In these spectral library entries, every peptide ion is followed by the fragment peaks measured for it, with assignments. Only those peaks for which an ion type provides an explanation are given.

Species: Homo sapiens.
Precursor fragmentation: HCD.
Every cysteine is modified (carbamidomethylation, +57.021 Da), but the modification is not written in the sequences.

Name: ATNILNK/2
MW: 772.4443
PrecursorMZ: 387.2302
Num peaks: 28
129.103 17 y1-H2O
130.087 5 y1-NH3
145.097 45 a2
147.113 11 y1
155.082 7 b2-H2O
173.092 36 b2
200.140 14 int NI-CO
216.099 5 int TN
228.135 13 int NI
243.146 3 y2-H2O
244.129 7 y2-NH3
261.156 36 y2
269.125 8 b3-H2O
287.135 11 b3
311.171 2 int TNI-H2O
329.184 2 int TNI
341.218 8 int NIL
357.213 4 y3-NH3
372.225 7 a4
374.240 47 y3
400.218 6 b4
455.261 2 int NILN
487.325 24 y4
584.341 14 y5-NH3
601.368 100 y5
684.406 3 y6-H2O
685.392 3 y6-NH3
702.414 15 y6
Assignment confidence: 99%

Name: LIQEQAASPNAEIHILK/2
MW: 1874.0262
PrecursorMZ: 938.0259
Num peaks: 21
110.072 10 H immonium
199.182 45 a2
212.104 10 int AAS-H2O
227.177 20 b2
230.115 10 int AAS
260.199 9 y2
283.143 8 int PNA
355.237 24 b3
364.237 23 int IHI
368.160 31 int QEQ-H2O
371.195 22 int IQE
373.284 11 y3
386.169 21 int QEQ
510.346 44 y4
525.272 9 int PNAEI
662.333 12 int PNAEIH
683.381 9 b6
1034.604 100 y9
1121.652 41 y10
1192.681 33 y11
1263.716 20 y12
Assignment confidence: 99%

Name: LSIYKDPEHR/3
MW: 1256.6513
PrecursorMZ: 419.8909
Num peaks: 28
110.072 3 H immonium
136.076 19 Y immonium
173.128 32 a2
175.119 13 y1
199.108 2 int PE-CO
201.123 13 b2
227.102 2 int PE
244.129 3 int KD
269.640 9 y4^2
292.165 12 int YK
294.167 2 y2-H2O
295.150 2 y2-NH3
296.196 2 b3-H2O
312.178 28 y2
382.687 2 y6-NH3^2
391.202 11 y6^2
407.193 10 int YKD
441.220 4 y3
472.733 21 y7^2
521.245 4 y4-NH3
529.276 5 y8^2
538.273 100 y4
572.791 14 y9^2
636.274 2 y5-NH3
653.300 28 y5
720.393 2 b6
781.395 16 y6
944.458 14 y7
Assignment confidence: 99%

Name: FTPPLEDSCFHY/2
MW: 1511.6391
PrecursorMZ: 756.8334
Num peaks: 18
110.072 29 H immonium
120.082 14 F immonium
133.044 3 C(cam) immonium
136.077 7 Y immonium
183.150 7 int PL-CO
211.145 4 int PL
221.130 10 a2
249.126 4 b2
319.142 12 y2
552.270 7 int PPLED
584.246 20 y9^2
632.773 100 y10^2
713.275 5 y5
828.299 4 y6
957.347 5 y7
1070.430 5 y8
1167.481 11 y9
1264.537 6 y10
Assignment confidence: 99%

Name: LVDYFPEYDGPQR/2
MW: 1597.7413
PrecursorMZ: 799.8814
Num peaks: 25
120.081 11 F immonium
136.076 16 Y immonium
175.119 11 y1
185.165 41 a2
199.108 5 int PE-CO
213.160 19 b2
227.103 7 int PE
251.103 21 int DY-CO
279.098 17 int DY
283.145 7 int YF-CO
311.139 4 int YF
328.187 57 b3
378.166 7 int VDY
426.166 15 int DYF
440.225 7 y4-NH3
457.252 86 y4
481.223 5 y8^2
572.278 5 y5
735.343 15 y6
864.385 6 y7
944.414 5 y8-NH3
961.438 100 y8
1108.507 18 y9
1271.572 9 y10
1386.599 22 y11
Assignment confidence: 99%